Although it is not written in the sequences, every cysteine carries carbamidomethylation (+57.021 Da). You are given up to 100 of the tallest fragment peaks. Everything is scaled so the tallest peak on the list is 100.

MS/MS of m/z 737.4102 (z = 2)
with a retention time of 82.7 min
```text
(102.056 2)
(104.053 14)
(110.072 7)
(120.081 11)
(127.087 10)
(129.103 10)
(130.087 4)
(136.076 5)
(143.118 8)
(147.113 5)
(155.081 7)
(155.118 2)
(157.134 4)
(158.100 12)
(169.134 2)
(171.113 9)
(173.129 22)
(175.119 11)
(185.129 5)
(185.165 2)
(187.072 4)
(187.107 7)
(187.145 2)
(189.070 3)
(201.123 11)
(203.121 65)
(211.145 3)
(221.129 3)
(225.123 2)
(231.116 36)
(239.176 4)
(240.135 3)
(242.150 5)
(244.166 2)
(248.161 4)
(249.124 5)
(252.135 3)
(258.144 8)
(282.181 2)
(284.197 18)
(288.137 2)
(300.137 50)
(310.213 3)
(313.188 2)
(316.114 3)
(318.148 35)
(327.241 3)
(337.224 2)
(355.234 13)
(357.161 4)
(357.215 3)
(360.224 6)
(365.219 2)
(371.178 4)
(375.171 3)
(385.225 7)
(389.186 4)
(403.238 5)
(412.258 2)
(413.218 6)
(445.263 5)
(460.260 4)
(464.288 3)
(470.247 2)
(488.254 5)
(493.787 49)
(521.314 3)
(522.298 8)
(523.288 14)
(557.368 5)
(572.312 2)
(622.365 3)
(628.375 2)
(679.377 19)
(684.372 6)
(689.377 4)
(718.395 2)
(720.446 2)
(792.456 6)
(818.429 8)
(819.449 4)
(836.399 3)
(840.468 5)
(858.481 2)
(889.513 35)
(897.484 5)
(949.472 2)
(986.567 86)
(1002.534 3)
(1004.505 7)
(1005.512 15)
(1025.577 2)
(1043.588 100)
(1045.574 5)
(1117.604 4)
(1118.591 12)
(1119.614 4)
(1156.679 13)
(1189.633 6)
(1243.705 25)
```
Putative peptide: MVSIGPPLGVYGGVK 99%
PTMs: none
Formula: C68H112N16O18S
Error: -0.2 ppm
Share of listed intensity explained: 71%
Bond coverage: 10 of 14
Measured neutral mass: 1472.806 Da
Order not fixed by the main ion series: M1-V2, G9-V10, G12-V14
Fragment assignments: M immonium = 104.053, GP-CO internal = 127.087, y1-H2O = 129.103, y1-NH3 = 130.087, Y immonium = 136.076, IG-CO internal = 143.118, y1 = 147.113, GP internal = 155.081, IG internal = 171.113, SI-CO internal = 173.129, VS internal = 187.107, SI internal = 201.123, a2 = 203.121, PL internal = 211.145, b2 = 231.116, SIG-H2O internal = 240.135, GPP internal = 252.135, SIG internal = 258.144, b3-H2O = 300.137, b3 = 318.148, VSIG internal = 357.215, y4 = 360.224, IGPP internal = 365.219, b4-H2O = 413.218, y9^2 = 445.263, a5 = 460.260, PPLGV internal = 464.288, b5-H2O = 470.247, b5 = 488.254, y10^2 = 493.787, y11^2 = 522.298, y5 = 523.288, y7 = 679.377, y8 = 792.456, y9 = 889.513, y10 = 986.567, y11 = 1043.588, y12 = 1156.679, y13 = 1243.705

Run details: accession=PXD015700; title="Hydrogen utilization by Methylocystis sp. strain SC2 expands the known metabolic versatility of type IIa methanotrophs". The analysed material came from Methylocystis hydrogenophila. Sample conditions: strain: SC2; material: cells. The digesting enzyme was trypsin. MS used: Q Exactive.